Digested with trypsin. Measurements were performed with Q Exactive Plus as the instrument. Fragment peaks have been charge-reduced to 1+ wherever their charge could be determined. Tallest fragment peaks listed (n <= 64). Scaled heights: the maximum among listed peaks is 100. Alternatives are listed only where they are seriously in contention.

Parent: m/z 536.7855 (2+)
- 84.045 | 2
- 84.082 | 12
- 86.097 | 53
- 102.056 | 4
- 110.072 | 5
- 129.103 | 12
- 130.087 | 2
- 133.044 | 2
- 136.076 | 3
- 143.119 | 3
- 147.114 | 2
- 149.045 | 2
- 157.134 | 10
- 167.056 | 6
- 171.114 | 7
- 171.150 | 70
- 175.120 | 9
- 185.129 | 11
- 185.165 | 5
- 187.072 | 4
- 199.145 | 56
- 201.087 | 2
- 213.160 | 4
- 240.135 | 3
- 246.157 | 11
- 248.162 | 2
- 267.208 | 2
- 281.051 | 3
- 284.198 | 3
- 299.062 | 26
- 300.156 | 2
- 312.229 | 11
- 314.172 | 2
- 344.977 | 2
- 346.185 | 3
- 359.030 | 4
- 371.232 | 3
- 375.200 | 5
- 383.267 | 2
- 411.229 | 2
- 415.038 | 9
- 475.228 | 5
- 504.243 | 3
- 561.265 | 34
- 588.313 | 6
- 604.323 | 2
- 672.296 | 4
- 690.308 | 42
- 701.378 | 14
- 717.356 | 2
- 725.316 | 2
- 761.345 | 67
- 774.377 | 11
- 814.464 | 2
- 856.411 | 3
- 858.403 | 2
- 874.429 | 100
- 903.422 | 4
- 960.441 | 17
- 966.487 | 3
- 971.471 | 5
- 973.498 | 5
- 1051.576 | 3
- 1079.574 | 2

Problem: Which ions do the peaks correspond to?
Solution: 175.120 y1 +R, 246.157 y2 +A, 375.200 y3 +E, 504.243 y4 +E, 561.265 y5 +G, 690.308 y6 +E, 761.345 y7 +A, 874.429 y8 +L, 973.498 y9 +V, 199.145 b2 +VV, 312.229 b3 +L, 383.267 b4 +A, 672.296 y6-H2O, 856.411 y8-H2O, 171.150 a2, 157.134 internal LA-CO, 185.129 internal LA, 185.165 internal VL-CO, 187.072 internal EG, 201.087 internal AE, 213.160 internal VL, 284.198 internal VLA, 314.172 internal LAE, 84.045 Imm-E-H2O, 86.097 Imm-L/I, 102.056 Imm-E

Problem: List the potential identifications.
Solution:
1. VVLAEGEEAR - 99%